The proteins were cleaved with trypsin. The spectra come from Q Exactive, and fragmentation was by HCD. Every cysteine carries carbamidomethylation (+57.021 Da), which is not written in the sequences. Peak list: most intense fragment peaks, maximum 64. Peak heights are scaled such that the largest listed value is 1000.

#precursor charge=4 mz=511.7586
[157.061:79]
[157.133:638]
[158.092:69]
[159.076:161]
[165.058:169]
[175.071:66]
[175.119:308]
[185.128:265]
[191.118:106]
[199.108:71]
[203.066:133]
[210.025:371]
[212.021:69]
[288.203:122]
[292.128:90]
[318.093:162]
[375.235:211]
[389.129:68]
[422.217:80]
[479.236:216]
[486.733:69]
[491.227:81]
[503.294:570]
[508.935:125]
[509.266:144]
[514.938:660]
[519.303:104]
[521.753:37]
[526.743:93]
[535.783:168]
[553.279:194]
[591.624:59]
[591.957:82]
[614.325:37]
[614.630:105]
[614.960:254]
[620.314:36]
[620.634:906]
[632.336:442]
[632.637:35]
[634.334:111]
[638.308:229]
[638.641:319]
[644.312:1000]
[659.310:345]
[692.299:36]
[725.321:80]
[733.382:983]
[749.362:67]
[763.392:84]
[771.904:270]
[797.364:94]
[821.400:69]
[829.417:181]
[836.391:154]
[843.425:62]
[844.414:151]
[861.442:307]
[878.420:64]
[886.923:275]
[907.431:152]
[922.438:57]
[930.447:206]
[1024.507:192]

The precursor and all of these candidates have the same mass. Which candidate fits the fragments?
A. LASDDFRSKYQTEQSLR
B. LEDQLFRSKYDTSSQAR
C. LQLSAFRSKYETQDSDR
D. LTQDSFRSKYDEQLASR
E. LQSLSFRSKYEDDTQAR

A; LASDDFRSKYQTEQSLR.

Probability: 99%
Ions assigned: a2 at 157.133, y1-NH3 at 158.092, internal AS at 159.076, internal SD-CO at 175.071, y1 at 175.119, b2 at 185.128, internal SD at 203.066, y2 at 288.203, internal YQ at 292.128, internal SDD at 318.093, y3 at 375.235, internal ASDD at 389.129, y7-H2O 2+ at 422.217, y4 at 503.294, y12 3+ at 514.938, internal FRSK at 519.303, y13 3+ at 553.279, y14 3+ at 591.624, y14 3+ 13C at 591.957, y5-H2O at 614.325, y10 2+ at 620.314, y15 3+ at 620.634, y5 at 632.336, y16 3+ at 644.312, y6 at 733.382, y12-NH3 2+ at 763.392, y12 2+ at 771.904, y13 2+ at 829.417, y7-H2O at 843.425, y7-NH3 at 844.414, y7 at 861.442, y14-NH3 2+ at 878.420, y14 2+ at 886.923, y15 2+ at 930.447, y8 at 1024.507